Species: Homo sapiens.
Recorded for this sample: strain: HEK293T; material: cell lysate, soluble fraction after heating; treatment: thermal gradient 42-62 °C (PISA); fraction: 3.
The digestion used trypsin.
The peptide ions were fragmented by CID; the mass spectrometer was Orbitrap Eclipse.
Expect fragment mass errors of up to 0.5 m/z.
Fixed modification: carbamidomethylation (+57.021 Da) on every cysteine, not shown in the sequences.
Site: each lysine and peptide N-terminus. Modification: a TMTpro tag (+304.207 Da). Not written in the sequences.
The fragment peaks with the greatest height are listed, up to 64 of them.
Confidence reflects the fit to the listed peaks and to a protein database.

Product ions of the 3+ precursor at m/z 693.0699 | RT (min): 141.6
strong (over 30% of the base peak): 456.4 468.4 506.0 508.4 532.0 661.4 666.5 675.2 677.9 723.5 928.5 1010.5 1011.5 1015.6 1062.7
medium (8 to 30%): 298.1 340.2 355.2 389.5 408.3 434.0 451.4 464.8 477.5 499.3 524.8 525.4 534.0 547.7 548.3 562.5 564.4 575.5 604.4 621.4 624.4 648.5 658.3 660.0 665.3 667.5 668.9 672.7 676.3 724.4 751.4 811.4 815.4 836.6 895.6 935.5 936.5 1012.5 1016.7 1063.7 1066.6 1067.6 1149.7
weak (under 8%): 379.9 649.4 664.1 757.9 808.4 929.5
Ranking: {"N(deam)ALGPGLSPELGPLPALR": "95%"}
PTMs: deamidation on N1; Share of listed intensity explained: 50%; Cleavages seen: 11 of 17; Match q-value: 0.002; Species: Homo sapiens; Order not shown by the fragments: N1-L3, P9-E10, P13-L14, P15-A16, L17-R18
Fragment annotation: {"456.4": "y4", "666.5": "y6", "723.5": "y7", "836.6": "y8", "1062.7": "y10", "532.0": "y10++", "1149.7": "y11", "575.5": "y11++", "604.4": "b3", "661.4": "b4", "379.9": "b5++", "815.4": "b6", "928.5": "b7", "1015.6": "b8", "621.4": "b10++", "677.9": "b11++", "811.4": "b14++", "895.6": "b16++", "668.9": "b11-H2O++", "667.5": "y6 isotope", "724.4": "y7 isotope", "929.5": "b7 isotope", "1016.7": "b8 isotope", "1063.7": "y10 isotope"}